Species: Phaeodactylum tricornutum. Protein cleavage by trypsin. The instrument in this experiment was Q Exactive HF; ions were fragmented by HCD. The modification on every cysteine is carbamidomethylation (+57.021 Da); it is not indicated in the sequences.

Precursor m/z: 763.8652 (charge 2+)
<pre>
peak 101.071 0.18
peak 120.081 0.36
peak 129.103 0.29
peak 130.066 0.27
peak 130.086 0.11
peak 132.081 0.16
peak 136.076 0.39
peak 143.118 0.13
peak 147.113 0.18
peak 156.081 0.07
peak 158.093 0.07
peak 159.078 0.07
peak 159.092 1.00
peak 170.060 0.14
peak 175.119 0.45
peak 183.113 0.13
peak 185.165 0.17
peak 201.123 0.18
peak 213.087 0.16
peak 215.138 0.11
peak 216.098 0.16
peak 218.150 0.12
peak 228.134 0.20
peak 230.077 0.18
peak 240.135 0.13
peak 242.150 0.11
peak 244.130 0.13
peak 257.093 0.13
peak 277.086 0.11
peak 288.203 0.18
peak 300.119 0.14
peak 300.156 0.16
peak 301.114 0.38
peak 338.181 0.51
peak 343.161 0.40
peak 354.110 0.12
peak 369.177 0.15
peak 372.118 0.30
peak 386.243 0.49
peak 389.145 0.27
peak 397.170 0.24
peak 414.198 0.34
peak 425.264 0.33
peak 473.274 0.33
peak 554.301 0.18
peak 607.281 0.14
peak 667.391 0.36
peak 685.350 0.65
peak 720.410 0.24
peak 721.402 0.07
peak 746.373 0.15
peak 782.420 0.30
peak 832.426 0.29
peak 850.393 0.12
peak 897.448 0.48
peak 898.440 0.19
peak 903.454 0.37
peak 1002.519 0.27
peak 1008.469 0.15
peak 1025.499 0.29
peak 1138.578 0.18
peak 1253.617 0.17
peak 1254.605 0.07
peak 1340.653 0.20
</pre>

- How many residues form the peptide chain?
  It has 12 residues.

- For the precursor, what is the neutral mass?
  In daltons, 1525.716, from (m/z − 1.00728) × 2.

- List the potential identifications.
  * WSDLQDDLEHIR (99%)

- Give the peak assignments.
  immonium W = 159.092, y7 = 897.448, y1 = 175.119, y5 = 667.391, y3 = 425.264, y6 = 782.420, y8 = 1025.499, b3 = 389.145, y11 = 1340.653, y4 = 554.301, y2 = 288.203, immonium Q = 101.071, y9 = 1138.578, y10 = 1253.617, y8-NH3 = 1008.469, y1-NH3 = 158.093

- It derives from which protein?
  Uncharacterized protein (PTTT1_LOCUS42390, A0A8J9T3K4), residues 66 to 77.

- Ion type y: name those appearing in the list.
  y1, y2, y3, y4, y5, y6, y7, y8, y9, y10 and y11.

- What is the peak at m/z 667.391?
  m/z 667.391 is identified as y5, representing the last 5 residues (LEHIR), charge 1+.